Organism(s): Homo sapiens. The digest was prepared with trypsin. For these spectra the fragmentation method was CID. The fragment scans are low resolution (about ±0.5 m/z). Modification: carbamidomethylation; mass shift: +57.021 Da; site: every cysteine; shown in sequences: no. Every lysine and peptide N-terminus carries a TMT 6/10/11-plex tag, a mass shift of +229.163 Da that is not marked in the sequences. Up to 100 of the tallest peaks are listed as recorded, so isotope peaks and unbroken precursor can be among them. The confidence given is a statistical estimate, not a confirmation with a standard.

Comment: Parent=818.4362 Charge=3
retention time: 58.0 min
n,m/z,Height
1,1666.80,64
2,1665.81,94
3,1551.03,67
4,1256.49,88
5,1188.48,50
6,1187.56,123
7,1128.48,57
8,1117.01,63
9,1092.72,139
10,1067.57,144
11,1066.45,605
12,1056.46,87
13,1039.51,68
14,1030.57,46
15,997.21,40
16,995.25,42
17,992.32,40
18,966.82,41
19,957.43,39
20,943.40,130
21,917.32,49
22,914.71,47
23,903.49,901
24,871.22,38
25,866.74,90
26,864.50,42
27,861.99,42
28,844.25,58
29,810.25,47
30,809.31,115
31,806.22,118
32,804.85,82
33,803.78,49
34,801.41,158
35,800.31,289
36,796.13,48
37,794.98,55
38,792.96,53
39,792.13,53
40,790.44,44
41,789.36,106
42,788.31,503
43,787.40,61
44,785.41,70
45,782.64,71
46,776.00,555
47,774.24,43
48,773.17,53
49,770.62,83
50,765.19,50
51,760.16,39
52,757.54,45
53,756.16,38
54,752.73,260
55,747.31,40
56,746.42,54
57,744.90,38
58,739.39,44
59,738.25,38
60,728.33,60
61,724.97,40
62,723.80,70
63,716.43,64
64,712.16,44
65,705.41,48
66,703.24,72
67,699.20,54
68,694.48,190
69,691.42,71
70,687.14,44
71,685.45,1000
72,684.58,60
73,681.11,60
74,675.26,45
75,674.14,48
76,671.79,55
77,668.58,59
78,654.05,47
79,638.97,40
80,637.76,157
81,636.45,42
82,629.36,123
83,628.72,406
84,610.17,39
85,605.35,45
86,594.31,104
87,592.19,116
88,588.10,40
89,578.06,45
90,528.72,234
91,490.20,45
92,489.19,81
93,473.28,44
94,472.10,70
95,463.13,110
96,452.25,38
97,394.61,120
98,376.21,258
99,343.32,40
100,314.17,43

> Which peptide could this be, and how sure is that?
IGEDAEVLMSLYDPVESK
ID confidence: 0.99
Other contenders: n/a

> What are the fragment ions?
376.21: y1 +K; 463.13: y2 +S; 592.19: y3 +E; 691.42: y4 +V; 788.31: y5 +P; 394.61: y5²⁺; 903.49: y6 +D; 1066.45: y7 +Y; 343.32: b1 +I; 844.25: b6; 943.40: b7 +V; 1056.46: b8 +L; 528.72: b8²⁺; 1187.56: b9 +M; 594.31: b9²⁺; 637.76: b10²⁺ +S; 694.48: b11²⁺ +L; 776.00: b12²⁺ +Y; 1665.81: b13 +D; 1256.49: b10-H2O; 628.72: b10-H2O²⁺; 685.45: b11-H2O²⁺; 789.36: y5+i; 1067.57: y7+i; 1188.48: b9+i; 1666.80: b13+i

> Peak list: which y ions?
y1, y2, y3, y4, y5, y6 and y7.

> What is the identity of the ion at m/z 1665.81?
m/z 1665.81 is identified as b13, representing the first 13 residues (IGEDAEVLMSLYD), charge 1+.

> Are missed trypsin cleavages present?
No.

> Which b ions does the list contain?
b1, b6, b7, b8, b9, b10, b11, b12 and b13.